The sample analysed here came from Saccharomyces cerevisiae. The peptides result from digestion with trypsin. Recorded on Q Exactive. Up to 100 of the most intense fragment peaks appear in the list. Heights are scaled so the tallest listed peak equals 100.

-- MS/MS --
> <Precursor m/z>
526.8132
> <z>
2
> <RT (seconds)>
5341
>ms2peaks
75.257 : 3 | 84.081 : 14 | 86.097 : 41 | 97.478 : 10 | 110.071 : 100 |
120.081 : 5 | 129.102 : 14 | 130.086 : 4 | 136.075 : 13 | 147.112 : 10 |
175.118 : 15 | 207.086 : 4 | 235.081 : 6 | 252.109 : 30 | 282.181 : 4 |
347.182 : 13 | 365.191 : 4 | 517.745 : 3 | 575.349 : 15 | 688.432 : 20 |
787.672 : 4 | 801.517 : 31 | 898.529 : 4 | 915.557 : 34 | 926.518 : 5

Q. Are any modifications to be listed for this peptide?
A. No modification to report.

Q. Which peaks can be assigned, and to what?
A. 175.118 y1 +R, 575.349 y5, 688.432 y6 +I, 801.517 y7 +I, 915.557 y8 +N, 252.109 b2 +HN, 365.191 b3 +I, 898.529 y8-NH3, 235.081 b2-NH3, 347.182 b3-H2O, 86.097 imm. L/I, 110.071 imm. H

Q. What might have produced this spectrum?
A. HNIISVLTR
ID confidence: 99%
Alternative assignments: none close